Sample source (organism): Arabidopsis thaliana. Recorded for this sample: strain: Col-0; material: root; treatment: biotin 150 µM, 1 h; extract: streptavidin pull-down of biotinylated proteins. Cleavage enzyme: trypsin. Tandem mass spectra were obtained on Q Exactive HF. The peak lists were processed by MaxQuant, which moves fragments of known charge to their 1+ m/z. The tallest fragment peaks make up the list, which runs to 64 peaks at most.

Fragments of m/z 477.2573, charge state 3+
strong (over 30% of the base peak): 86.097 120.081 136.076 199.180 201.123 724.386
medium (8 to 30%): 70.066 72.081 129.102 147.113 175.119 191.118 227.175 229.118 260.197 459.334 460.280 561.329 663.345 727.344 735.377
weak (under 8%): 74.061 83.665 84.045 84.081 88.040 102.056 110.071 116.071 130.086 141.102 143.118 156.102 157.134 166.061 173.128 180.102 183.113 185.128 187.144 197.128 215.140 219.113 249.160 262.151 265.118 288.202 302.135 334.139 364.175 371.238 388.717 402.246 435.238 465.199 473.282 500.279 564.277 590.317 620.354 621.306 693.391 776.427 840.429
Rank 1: SFLEILNM(ox)YRK
Certainty: about even, 60%
Close rivals: something unlisted [about even, 40%]
Neutral mass: 1428.750 Da
Labelled peaks: 86.10 is imm. L/I, 120.08 is imm. F, 136.08 is imm. Y, 727.34 is y5, 663.35 is y10-NH3^2+, 129.10 is y1-H2O, 147.11 is y1, 84.08 is imm. K-NH3, 840.43 is y6, 84.05 is imm. E-H2O, 130.09 is y1-NH3, 364.18 is y5^2+, 590.32 is b5, 74.06 is y1^2+, 102.06 is imm. E